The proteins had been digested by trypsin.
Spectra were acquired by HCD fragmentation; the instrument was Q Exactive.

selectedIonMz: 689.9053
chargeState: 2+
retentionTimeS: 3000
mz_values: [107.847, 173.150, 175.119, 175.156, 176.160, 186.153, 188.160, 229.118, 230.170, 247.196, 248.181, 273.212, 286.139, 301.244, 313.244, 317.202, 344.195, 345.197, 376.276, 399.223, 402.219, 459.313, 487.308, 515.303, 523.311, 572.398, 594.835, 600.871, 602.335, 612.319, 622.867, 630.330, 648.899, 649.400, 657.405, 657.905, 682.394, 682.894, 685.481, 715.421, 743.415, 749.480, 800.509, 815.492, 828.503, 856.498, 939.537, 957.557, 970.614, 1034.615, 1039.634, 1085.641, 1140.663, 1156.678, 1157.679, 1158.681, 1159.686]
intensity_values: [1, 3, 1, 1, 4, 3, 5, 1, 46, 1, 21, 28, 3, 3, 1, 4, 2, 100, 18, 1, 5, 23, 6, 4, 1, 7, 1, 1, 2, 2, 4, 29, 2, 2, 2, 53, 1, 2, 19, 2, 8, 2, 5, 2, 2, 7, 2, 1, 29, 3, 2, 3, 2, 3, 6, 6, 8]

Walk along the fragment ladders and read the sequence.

The precursor at m/z 689.9053, charge 2+, has a neutral mass of 1377.796 Da.

y ions, from the C-terminus, starting at water plus a proton (19.018):
y1 376.276: +357.258 = K(+229.16)
y2 523.311: +147.035 = M(+15.99)
y4 749.480: +226.169 = a mass that would fit L/I + L/I
y? 1034.615: +285.135 = perhaps E + R, or V + W (order unknown)
Final y -> MH+: 344.19 = a mass that would fit D, after taking off the terminal +229.16

b series, read from the N-terminus, starting from a proton (1.007):
b1 345.197: +344.190 = a mass that would fit D, after taking off the terminal +229.16
b2 402.219: +57.022 = G
b3 515.303: +113.084 = L/I
b4 630.330: +115.027 = D
b5 743.415: +113.085 = L/I
b6 856.498: +113.083 = L/I
Remainder from the last b ion to MH+ minus water: 504.29 = perhaps K(+229.16) + M(+15.99) (order unknown)

Result: <344.190>GLDLLM(ox)K(tmt), incomplete where a mass is shown. Each L may be isoleucine.

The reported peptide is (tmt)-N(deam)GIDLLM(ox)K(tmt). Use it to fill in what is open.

344.190 = (tmt)-N(deam) (calculated 344.190)
Its calculated mass is 1377.794 Da, and the precursor gives 1377.796.

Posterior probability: 99%
Ion assignments: 230.170 -> tag ion | 286.139 -> internal GID | 317.202 -> a1 | 345.197 -> b1 | 376.276 -> y1 | 399.223 -> internal GIDL | 402.219 -> b2 | 459.313 -> y2-CH4SO | 487.308 -> a3 | 515.303 -> b3 | 523.311 -> y2 | 572.398 -> y3-CH4SO | 602.335 -> a4 | 612.319 -> b4-H2O | 630.330 -> b4 | 657.905 -> precursor-CH4SO 2+ | 685.481 -> y4-CH4SO | 715.421 -> a5 | 743.415 -> b5 | 749.480 -> y4 | 800.509 -> y5-CH4SO | 828.503 -> a6 | 856.498 -> b6 | 939.537 -> b7-CH4SO | 970.614 -> y7-CH4SO | 1034.615 -> y7